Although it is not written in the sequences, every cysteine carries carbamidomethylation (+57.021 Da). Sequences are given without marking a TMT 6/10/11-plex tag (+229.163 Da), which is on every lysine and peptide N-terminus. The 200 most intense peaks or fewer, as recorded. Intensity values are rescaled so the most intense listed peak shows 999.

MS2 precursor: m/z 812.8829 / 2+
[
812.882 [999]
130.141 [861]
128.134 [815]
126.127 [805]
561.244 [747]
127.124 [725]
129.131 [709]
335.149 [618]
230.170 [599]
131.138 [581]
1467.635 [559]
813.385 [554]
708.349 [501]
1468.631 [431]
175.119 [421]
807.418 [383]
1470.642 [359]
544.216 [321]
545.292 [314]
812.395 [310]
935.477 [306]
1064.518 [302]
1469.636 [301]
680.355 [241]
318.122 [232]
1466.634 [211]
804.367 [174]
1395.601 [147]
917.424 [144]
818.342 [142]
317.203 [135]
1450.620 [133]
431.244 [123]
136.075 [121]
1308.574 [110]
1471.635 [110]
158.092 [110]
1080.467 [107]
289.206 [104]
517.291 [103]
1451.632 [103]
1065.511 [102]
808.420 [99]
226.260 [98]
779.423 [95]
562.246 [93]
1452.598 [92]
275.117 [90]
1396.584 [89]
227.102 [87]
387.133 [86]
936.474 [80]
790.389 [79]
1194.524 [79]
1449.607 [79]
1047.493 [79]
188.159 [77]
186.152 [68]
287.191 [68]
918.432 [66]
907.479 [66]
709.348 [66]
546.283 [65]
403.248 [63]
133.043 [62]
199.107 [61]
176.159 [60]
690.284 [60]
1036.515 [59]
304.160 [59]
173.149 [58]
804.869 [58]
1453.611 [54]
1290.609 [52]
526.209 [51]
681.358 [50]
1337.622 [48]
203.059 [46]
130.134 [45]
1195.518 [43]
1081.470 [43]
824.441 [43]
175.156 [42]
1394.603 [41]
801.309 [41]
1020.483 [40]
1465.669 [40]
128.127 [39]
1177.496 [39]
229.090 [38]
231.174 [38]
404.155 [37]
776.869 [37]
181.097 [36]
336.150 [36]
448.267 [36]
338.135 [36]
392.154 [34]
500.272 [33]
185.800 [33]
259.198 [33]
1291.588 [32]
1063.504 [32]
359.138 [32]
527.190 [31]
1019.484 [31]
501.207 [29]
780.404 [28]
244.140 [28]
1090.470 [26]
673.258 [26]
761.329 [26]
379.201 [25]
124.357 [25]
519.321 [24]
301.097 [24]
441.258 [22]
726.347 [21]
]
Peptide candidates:
* SNNYVQEPECR (confident, 99%)
Mods: only the fixed ones
Molecular formula: C64[13C]4H106N19[15N]O24S
Theoretical neutral mass: 1623.7514 Da
Precursor error: -0.1 ppm
Matched intensity: 76%
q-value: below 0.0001
Organism: Homo sapiens
Precursor neutral mass: 1623.751 Da
Assignments: 175.119 is y1; 335.149 is y2; 561.244 is y4; 690.284 is y5; 818.342 is y6; 917.424 is y7; 1080.467 is y8; 1194.524 is y9; 1308.574 is y10; 317.203 is b1; 431.244 is b2; 545.292 is b3; 708.349 is b4; 807.418 is b5; 935.477 is b6; 1064.518 is b7; 1290.609 is b9; 1450.620 is b10; 158.092 is y1-NH3; 318.122 is y2-NH3; 544.216 is y4-NH3; 673.258 is y5-NH3; 801.309 is y6-NH3; 1177.496 is y9-NH3; 790.389 is b5-NH3; 1047.493 is b7-NH3; 289.206 is a1; 403.248 is a2; 517.291 is a3; 680.355 is a4; 779.423 is a5; 907.479 is a6; 804.367 is parent-NH3++; 812.882 is parent++; 199.107 is EP-CO internal; 227.102 is EP internal; 387.133 is PEC internal; 392.154 is NNY internal; 133.043 is C(cam) immonium; 136.075 is Y immonium; 230.170 is cleaved tag; 126.127 is reporter; 127.124 is reporter; 128.127 is reporter; 128.134 is reporter; 129.131 is reporter; 130.134 is reporter; 130.141 is reporter; 131.138 is reporter; 231.174 is cleaved tag M+1; 336.150 is y2 M+1; 562.246 is y4 M+1; 681.358 is a4 M+1; 709.348 is b4 M+1; 804.869 is parent-NH3++ M+1; 808.420 is b5 M+1; 813.385 is parent++ M+1; 918.432 is y7 M+1; 936.474 is b6 M+1; 1081.470 is y8 M+1; 1195.518 is y9 M+1; 1451.632 is b10 M+1

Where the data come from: The material is from Homo sapiens. The sample: strain: SaOS-2; material: osteosarcoma cells; tmt mix: MST4 overexpression and empty vector control, three replicates each. Digestion enzyme: trypsin. For these measurements the instrument was Orbitrap Fusion and fragmentation was done by HCD.